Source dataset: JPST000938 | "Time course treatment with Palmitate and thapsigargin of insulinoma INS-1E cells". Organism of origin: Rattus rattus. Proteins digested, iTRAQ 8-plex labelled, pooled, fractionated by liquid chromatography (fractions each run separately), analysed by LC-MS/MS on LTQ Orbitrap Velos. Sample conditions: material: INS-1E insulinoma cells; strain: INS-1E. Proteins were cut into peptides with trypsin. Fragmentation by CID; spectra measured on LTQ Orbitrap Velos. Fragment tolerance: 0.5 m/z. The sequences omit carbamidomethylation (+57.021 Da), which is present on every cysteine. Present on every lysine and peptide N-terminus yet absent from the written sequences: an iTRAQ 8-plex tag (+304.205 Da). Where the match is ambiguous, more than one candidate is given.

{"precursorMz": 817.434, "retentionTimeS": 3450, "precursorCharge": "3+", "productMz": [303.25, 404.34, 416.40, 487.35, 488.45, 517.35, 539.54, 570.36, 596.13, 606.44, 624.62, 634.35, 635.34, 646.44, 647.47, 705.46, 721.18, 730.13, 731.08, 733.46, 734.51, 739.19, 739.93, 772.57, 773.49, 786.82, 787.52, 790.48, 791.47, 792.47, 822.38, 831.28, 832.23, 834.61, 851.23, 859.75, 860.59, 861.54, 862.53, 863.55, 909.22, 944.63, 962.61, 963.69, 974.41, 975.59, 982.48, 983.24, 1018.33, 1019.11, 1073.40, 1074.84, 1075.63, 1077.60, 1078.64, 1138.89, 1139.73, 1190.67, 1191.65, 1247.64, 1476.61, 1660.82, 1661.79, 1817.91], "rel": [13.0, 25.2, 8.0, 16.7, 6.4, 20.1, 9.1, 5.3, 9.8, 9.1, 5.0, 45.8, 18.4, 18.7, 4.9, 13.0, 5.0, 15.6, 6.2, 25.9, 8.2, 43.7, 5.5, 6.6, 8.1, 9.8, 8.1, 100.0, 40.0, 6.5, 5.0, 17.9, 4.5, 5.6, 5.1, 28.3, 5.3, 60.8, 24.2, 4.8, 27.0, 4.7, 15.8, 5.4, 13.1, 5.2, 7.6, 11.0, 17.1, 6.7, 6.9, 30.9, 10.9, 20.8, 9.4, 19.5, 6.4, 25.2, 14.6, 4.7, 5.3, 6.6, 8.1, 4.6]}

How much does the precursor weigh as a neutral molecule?
2449.280 Da, from (m/z − 1.00728) × 3.

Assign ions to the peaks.
303.25 = y2, 416.40 = y3, 487.35 = y4, 634.35 = y5, 790.48 = y7, 861.54 = y8, 404.34 = b1, 517.35 = b2, 646.44 = b3, 834.61 = b5, 962.61 = b6, 1077.60 = b7, 539.54 = b7 2+, 1190.67 = b8, 596.13 = b8 2+, 1247.64 = b9, 739.19 = b11 2+, 1660.82 = b13, 831.28 = b13 2+, 909.22 = b15 2+, 982.48 = b16 2+, 1018.33 = b17 2+, 1074.84 = b18 2+, 1138.89 = b19 2+, 772.57 = y7-H2O, 773.49 = y7-NH3, 944.63 = b6-H2O, 730.13 = b11-H2O 2+, 705.46 = a4, 733.46 = y6 or b4, 859.75 = y16 2+ or b14 2+, 488.45 = y4 isotope, 635.34 = y5 isotope, 647.47 = b3 isotope, 791.47 = y7 isotope, 862.53 = y8 isotope, 963.69 = b6 isotope, 1078.64 = b7 isotope, 1191.65 = b8 isotope, 1661.79 = b13 isotope

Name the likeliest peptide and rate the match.
- VIESTQDLGNDLAGVM[Oxidation]ALQR (secure, 99%)

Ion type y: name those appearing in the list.
y2, y3, y4, y5, y7 and y8.